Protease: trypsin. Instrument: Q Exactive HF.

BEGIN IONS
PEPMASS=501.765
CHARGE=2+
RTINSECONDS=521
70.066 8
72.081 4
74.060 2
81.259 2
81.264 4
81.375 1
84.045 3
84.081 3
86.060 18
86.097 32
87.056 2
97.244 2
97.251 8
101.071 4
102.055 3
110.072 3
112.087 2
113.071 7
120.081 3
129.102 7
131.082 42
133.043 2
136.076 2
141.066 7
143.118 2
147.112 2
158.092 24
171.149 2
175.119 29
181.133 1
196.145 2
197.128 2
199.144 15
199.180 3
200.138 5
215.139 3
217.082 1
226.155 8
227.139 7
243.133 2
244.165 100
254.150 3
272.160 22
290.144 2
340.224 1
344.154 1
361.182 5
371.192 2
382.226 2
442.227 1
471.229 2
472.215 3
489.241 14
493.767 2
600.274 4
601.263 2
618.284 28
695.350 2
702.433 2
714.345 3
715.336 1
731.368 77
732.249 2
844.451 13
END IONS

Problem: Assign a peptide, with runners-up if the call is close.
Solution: [Carbamidomethyl]-TLLEQADR
Certainty: probable, 85%

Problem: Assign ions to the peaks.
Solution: T immonium = 74.060; E-H2O immonium = 84.045; L/I immonium = 86.097; Q immonium = 101.071; E immonium = 102.055; R-NH3 immonium = 112.087; a1 = 131.082; y1-NH3 = 158.092; y1 = 175.119; int LE-CO = 215.139; int LE = 243.133; a2 = 244.165; b2-H2O = 254.150; b2 = 272.160; y2 = 290.144; y3-NH3 = 344.154; y3 = 361.182; int LEQ = 371.192; int LEQA = 442.227; y4-H2O = 471.229; y4-NH3 = 472.215; y4 = 489.241; y5-H2O = 600.274; y5-NH3 = 601.263; y5 = 618.284; y6-NH3 = 714.345; y6 = 731.368; y7 = 844.451